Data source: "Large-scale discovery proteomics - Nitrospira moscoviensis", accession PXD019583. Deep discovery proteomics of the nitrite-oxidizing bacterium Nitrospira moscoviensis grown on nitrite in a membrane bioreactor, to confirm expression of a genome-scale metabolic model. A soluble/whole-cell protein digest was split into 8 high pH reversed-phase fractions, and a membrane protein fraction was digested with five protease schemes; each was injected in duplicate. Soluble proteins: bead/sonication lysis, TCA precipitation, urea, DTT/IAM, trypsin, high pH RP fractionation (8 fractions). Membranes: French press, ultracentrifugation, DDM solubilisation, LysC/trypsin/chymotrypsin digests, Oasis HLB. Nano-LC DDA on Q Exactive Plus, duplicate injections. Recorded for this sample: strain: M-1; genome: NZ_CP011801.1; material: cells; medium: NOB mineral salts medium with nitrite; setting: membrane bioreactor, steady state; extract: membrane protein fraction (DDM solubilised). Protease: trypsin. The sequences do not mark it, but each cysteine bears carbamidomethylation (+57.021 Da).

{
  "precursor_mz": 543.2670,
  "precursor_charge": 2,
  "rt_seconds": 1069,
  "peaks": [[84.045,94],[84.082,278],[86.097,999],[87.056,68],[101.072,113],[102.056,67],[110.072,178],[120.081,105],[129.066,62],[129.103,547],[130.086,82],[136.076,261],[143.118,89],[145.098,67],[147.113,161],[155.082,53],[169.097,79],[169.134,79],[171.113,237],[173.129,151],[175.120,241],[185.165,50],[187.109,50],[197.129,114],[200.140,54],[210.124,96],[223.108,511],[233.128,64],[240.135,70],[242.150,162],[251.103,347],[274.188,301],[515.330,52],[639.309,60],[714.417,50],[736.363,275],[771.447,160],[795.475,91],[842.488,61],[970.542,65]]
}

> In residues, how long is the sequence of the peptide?
The peptide has 9 residues.

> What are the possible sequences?
SYVPYSDVR
Probability: 0.99

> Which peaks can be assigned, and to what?
Imm-Y 136.076
y1 175.120
a2 223.108
b2 251.103
y2 274.188
y5 639.309
y6 736.363

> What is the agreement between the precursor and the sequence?
The calculated m/z comes out at 543.2667, for an error of +0.5 ppm.

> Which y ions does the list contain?
y1, y2, y5 and y6.